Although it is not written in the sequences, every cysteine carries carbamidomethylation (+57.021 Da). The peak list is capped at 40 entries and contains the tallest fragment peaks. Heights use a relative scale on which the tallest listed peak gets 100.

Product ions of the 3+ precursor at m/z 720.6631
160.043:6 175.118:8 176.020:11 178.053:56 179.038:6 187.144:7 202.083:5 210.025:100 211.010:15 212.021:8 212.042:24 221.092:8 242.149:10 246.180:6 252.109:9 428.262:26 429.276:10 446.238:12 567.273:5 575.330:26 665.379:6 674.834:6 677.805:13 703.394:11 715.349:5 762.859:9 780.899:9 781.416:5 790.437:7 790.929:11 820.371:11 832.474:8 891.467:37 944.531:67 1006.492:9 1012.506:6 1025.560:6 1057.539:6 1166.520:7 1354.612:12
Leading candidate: YGSNVDGISTCDPEQYAKR
ID confidence: 99%
Molecular formula: C90H138N26O34S
Calculated mass: 2158.9589 Da
Precursor error: +3.9 ppm
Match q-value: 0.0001
From protein: Phosphatidylinositol 5-phosphate 4-kinase, isoform A (PIP4K, Q8SXX1)
Residues: 376-394
Precursor neutral mass: 2158.967 Da
Explained peaks:
| m/z | ion |
|---|---|
| 891.467 | y(7)+ |
| 677.805 | y(11)++ |
| 1354.612 | y(11)+ |
| 446.238 | y(7)++ |
| 820.371 | y(14)++ |
| 1006.492 | y(8)+ |
| 762.859 | y(13)++ |
| 221.092 | b(2)+ |
| 175.118 | y(1)+ |
| 1166.520 | y(9)+ |
| 665.379 | y(5)+ |

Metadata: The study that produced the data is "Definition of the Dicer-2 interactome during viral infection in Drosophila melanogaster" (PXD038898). The sample material stems from Drosophila melanogaster. Experimental condition: material: whole adult flies; extract: anti-GFP immunoprecipitate. The proteins were cleaved with trypsin. These spectra were measured on Q Exactive.